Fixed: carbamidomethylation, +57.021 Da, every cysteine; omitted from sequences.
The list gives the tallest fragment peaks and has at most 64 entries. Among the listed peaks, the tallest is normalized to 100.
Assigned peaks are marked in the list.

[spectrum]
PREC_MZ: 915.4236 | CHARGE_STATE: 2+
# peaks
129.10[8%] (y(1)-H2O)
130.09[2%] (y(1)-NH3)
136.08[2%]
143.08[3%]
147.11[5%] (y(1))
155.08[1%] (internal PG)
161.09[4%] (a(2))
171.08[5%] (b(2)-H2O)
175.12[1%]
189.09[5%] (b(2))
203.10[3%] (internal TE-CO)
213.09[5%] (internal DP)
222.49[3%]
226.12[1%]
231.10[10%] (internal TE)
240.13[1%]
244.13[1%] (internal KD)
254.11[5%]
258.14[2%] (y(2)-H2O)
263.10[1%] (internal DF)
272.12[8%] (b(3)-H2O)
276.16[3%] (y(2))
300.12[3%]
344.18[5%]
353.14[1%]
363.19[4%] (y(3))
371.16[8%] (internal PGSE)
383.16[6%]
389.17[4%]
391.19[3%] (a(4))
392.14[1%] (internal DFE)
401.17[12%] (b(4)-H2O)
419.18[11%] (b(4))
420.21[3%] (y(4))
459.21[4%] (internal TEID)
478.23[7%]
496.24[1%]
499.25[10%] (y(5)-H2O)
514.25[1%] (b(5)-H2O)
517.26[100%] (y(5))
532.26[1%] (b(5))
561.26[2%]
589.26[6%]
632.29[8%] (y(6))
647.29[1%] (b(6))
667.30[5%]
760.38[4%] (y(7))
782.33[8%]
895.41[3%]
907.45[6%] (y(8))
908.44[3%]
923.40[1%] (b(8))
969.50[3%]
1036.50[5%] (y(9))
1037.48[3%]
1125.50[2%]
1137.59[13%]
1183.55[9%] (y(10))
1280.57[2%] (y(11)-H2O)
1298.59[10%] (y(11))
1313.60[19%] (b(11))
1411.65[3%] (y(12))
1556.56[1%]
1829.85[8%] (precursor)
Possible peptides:
1. TSTEIDFEFKDPGSEK (very high, 99%)
Modifications: none; Error: -2.2 ppm; Explained intensity: 76%; Cleavages seen: 13 of 15

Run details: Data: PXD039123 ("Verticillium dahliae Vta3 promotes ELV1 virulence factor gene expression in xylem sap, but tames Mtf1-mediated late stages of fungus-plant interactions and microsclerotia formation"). The origin of the sample is Verticillium dahliae JR2. The enzyme used for digestion was trypsin. Instrument of acquisition: Q Exactive HF. The software merged each recognised isotope cluster into one peak at charge 1.